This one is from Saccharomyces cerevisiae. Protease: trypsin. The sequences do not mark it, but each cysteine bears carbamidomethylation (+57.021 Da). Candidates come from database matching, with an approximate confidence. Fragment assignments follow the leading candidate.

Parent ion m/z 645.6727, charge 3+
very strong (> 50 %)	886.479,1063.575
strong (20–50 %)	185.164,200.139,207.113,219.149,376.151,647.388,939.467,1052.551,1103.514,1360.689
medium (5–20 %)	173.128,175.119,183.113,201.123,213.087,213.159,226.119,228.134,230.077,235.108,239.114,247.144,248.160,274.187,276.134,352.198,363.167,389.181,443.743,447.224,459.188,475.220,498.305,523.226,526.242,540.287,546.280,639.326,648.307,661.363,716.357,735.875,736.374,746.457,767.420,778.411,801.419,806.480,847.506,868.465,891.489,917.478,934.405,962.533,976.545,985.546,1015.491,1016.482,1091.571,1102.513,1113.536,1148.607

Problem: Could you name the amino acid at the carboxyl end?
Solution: K = lysine.

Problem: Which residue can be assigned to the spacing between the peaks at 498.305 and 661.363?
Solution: The gap is 163.058, which matches tyrosine (Y), residue mass 163.063.

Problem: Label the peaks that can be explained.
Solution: 248.160 [y2], 498.305 [y4], 661.363 [y5], 886.479 [y7], 443.743 [y7++], 985.546 [y8], 1148.607 [y9], 1360.689 [y11], 213.159 [b2], 868.465 [y7-H2O], 735.875 [y12-H2O++], 185.164 [a2], 352.198 [internal HIT], 363.167 [internal SFQ], 376.151 [internal PDY], 389.181 [internal PQY], 475.220 [internal PDYV], 526.242 [internal PQYH], 639.326 [internal PQYHI], 736.374 [y12-H2O++ M+1]

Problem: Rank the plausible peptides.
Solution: {"LVSFQPDYVPQYHITK": 0.99}

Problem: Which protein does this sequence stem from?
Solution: Uncharacterized protein YOL098C (YOL098C, Q12496), residues 6 to 21.

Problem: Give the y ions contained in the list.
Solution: y2, y4, y5, y7, y8, y9 and y11.

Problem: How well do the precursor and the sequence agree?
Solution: m/z calculated: 645.6719. Resulting error: +1.3 ppm.